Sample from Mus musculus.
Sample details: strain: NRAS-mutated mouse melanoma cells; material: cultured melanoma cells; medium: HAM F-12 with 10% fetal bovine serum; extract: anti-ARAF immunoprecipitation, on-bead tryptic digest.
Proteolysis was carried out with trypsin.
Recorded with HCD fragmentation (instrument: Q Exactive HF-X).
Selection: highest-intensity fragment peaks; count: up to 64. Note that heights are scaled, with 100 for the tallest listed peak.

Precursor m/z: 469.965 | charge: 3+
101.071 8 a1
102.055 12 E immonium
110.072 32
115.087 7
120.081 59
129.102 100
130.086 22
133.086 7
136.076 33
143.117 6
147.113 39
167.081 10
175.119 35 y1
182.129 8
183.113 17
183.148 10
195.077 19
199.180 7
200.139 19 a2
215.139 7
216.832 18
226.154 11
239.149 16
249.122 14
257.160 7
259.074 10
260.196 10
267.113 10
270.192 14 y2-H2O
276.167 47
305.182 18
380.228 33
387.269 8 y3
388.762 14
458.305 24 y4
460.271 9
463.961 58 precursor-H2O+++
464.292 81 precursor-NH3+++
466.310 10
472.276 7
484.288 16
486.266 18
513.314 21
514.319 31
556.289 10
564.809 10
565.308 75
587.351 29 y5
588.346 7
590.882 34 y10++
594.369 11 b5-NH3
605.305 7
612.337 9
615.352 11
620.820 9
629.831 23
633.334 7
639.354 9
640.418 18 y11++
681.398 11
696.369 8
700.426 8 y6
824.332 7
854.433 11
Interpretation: QVVRKPLEAVLR
Match probability: 99%
Modifications: none
Calculated mass: 1406.8722 Da
Backbone bonds with an ion: 7 of 11
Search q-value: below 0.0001
Organism: Mus musculus